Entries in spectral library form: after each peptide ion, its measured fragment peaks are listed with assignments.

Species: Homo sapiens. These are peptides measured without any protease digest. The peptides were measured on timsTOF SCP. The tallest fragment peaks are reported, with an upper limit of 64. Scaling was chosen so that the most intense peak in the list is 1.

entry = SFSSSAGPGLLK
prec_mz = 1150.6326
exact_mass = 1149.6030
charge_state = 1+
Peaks
	207.123, 0.038
	260.190, 0.033
	268.166, 0.048 = int(PGL)
	297.193, 0.059
	304.133, 0.030
	306.138, 0.035
	330.181, 0.031
	351.210, 0.031
	373.279, 0.034 = y(3)
	381.253, 0.108 = int(PGLL)
	391.165, 0.048
	397.202, 0.039
	409.172, 0.034 = b(4)
	410.276, 0.099
	438.270, 0.123
	444.188, 0.043
	455.263, 0.044
	460.180, 0.039
	478.199, 0.035
	483.260, 0.057
	490.200, 0.063
	504.219, 0.042
	509.341, 0.055
	527.357, 0.887 = y(5)
	531.224, 0.100
	549.231, 0.076 = b(6)-H2O
	549.340, 0.070
	561.227, 0.073
	564.273, 0.060
	566.364, 0.032
	567.241, 0.047 = b(6)
	570.294, 0.065
	571.217, 0.060
	584.377, 1.000 = y(6)
	588.247, 0.079
	596.266, 0.075 = a(7)
	606.248, 0.053 = b(7)-H2O
	617.294, 0.066
	624.265, 0.080 = b(7)
	655.414, 0.443 = y(7)
	657.318, 0.078
	684.320, 0.036
	692.324, 0.046
	715.341, 0.030
	725.293, 0.047
	725.414, 0.038 = y(8)-NH3
	742.446, 0.181 = y(8)
	760.329, 0.124 = b(9)-H2O
	770.382, 0.044
	778.335, 0.092 = b(9)
	786.381, 0.036
	804.394, 0.035
	827.416, 0.030
	829.479, 0.200 = y(9)
	855.411, 0.032
	863.430, 0.149 = a(10)
	873.422, 0.133 = b(10)-H2O
	891.427, 0.238 = b(10)
	898.498, 0.046 = y(10)-H2O
	916.517, 0.166 = y(10)
	986.485, 0.034 = b(11)-H2O
	1004.509, 0.082 = b(11)
	1063.588, 0.031 = y(11)
	1132.624, 0.098
$$$$
Probability correct: 99%

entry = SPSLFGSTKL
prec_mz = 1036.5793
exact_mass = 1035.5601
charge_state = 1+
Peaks
	272.122, 0.226 = b(3)
	299.172, 0.055
	335.210, 0.051
	339.209, 0.184
	367.208, 0.054
	368.171, 0.086
	385.208, 0.123 = b(4)
	395.230, 0.115
	425.116, 0.055
	433.215, 0.080
	458.241, 0.068
	462.199, 0.062
	470.297, 0.062
	474.264, 0.080
	492.249, 0.082
	496.191, 0.063
	499.229, 0.064
	502.263, 0.055 = int(PSLFG)
	504.290, 0.096 = a(5)
	505.301, 1.000 = y(5)
	517.285, 0.078
	521.273, 0.066
	532.184, 0.078
	532.280, 0.413 = b(5)
	571.283, 0.156 = b(6)-H2O
	575.282, 0.089
	589.323, 0.153
	598.275, 0.060
	601.220, 0.059
	616.325, 0.106
	630.322, 0.097
	634.358, 0.062 = y(6)-H2O
	648.328, 0.174 = a(7)
	652.365, 0.524 = y(6)
	658.322, 0.177 = b(7)-H2O
	659.355, 0.061
	673.360, 0.057
	676.334, 0.299 = b(7)
	716.342, 0.079
	741.358, 0.196
	759.372, 0.451 = b(8)-H2O
	765.449, 0.208 = y(7)
	777.377, 0.148 = b(8)
	779.382, 0.112
	783.371, 0.069
	791.457, 0.054
	819.255, 0.055
	828.425, 0.098
	834.485, 0.072 = y(8)-H2O
	852.489, 0.230 = y(8)
	854.497, 0.061
	855.177, 0.061
	887.446, 0.163 = b(9)-H2O
	905.481, 0.460 = b(9)
	923.488, 0.075
	929.484, 0.051
	948.427, 0.089
	950.555, 0.065
	988.544, 0.085
	990.438, 0.054
	991.532, 0.053
	1001.552, 0.130
	1007.546, 0.108
	1018.567, 0.637 = precursor-H2O
$$$$
Probability correct: 99%

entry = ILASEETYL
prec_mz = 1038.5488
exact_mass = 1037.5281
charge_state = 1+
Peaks
	298.215, 0.165 = b(3)
	346.127, 0.598 = int(SEE)
	385.244, 0.305 = b(4)
	401.207, 0.148 = int(LASE)
	417.171, 0.357 = int(ASEE)
	447.173, 0.272 = int(SEET)
	455.210, 0.150
	459.198, 0.346
	465.168, 0.182
	472.199, 0.195
	485.226, 0.131
	486.303, 0.201 = a(5)
	496.277, 0.218 = b(5)-H2O
	500.199, 0.335
	507.251, 0.244 = y(4)-H2O
	512.236, 0.226
	514.289, 0.442 = b(5)
	520.156, 0.223
	530.245, 0.952
	534.231, 0.175
	542.248, 0.251
	544.314, 0.331
	554.280, 0.207
	574.208, 0.172
	579.316, 0.164
	586.285, 0.495
	592.223, 0.258
	597.330, 0.419
	602.319, 0.206
	610.236, 0.367
	613.285, 0.418
	615.337, 0.218 = a(6)
	618.285, 0.147
	625.319, 0.451 = b(6)-H2O
	631.294, 0.149
	633.245, 0.131
	637.295, 0.247
	643.336, 0.794 = b(6)
	649.206, 0.255
	654.312, 0.135 = y(5)
	663.258, 0.214
	667.221, 0.531
	671.372, 0.147
	673.346, 0.255
	681.270, 0.260
	698.367, 0.252
	705.318, 0.219
	708.362, 0.234
	716.394, 0.198 = a(7)
	726.367, 0.973 = b(7)-H2O
	741.332, 0.223 = y(6)
	744.381, 1.000 = b(7)
	752.312, 0.213
	758.365, 0.222
	776.334, 0.463
	780.313, 0.250
	794.357, 0.283 = y(7)-H2O
	812.385, 0.185 = y(7)
	836.415, 0.220
	862.435, 0.219
	872.358, 0.202
	879.451, 0.842 = a(8)
	889.441, 0.698 = b(8)-H2O
	907.457, 0.349 = b(8)
$$$$
Probability correct: 99%

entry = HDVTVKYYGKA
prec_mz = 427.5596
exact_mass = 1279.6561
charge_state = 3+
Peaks
	253.094, 0.016 = b(2)
	329.682, 0.012
	334.152, 0.017 = b(3)-H2O
	349.185, 0.017 = int(YGK)
	352.165, 0.029 = b(3)
	416.219, 0.019
	421.889, 0.025 = precursor-NH3³⁺
	435.198, 0.067 = b(4)-H2O
	438.235, 0.052 = y(4)
	453.208, 0.039 = b(4)
	480.233, 0.013
	490.260, 0.019
	499.274, 0.013
	508.257, 0.013
	524.285, 0.041 = a(5)
	534.267, 0.060 = b(5)-H2O
	540.780, 0.024
	552.274, 0.086 = b(5)
	560.294, 0.013
	569.299, 0.024
	597.272, 0.027
	601.300, 0.128 = y(5)
	605.316, 0.032
	680.368, 0.045 = b(6)
	713.382, 0.013
	729.395, 0.077 = y(6)
	737.394, 0.024
	815.440, 0.021
	844.445, 0.031
	854.426, 0.036
	1023.476, 0.022
	1144.604, 0.024
	1154.643, 0.077
	1191.613, 0.038 = b(10)
	1209.624, 0.130
	1264.650, 0.159
	1278.578, 0.111
	1280.670, 1.000 = precursor
	1281.701, 0.066
	1283.710, 0.216
	1458.801, 0.013
$$$$
Probability correct: 99%